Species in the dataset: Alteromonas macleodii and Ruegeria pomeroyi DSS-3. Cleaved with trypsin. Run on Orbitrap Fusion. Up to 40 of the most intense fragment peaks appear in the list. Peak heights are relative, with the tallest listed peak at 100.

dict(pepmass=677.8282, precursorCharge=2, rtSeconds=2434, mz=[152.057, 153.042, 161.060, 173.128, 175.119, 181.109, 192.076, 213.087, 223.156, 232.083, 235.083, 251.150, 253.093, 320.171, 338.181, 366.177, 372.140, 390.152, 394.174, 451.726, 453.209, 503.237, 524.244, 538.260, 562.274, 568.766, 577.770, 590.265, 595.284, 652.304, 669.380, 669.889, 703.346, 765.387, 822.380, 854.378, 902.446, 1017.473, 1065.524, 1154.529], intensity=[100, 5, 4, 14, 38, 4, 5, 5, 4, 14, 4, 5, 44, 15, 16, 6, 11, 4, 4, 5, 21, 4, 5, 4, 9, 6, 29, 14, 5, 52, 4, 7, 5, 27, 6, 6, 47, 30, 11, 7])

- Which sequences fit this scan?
  #1 SIHDHIGAAYDR - near certain

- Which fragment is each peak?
    173.128 a2
  175.119 y1
  223.156 internal-IH-CO
  251.150 internal-IH
  253.093 internal-HD
  320.171 b3-H2O
  338.181 b3
  366.177 internal-IHD
  390.152 internal-HDH
  451.726 b9++
  453.209 b4
  503.237 internal-IHDH
  524.244 y4
  562.274 a5
  568.766 y10-H2O++
  577.770 y10++
  590.265 b5
  595.284 y5
  652.304 y6
  703.346 b6
  765.387 y7
  902.446 b9
  1017.473 y9
  1154.529 y10

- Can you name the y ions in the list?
  y1, y4, y5, y6, y7, y9 and y10.

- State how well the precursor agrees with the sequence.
  The theoretical m/z is 677.8286, which gives an error of -0.5 ppm.

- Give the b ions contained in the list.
  b3, b4, b5, b6 and b9.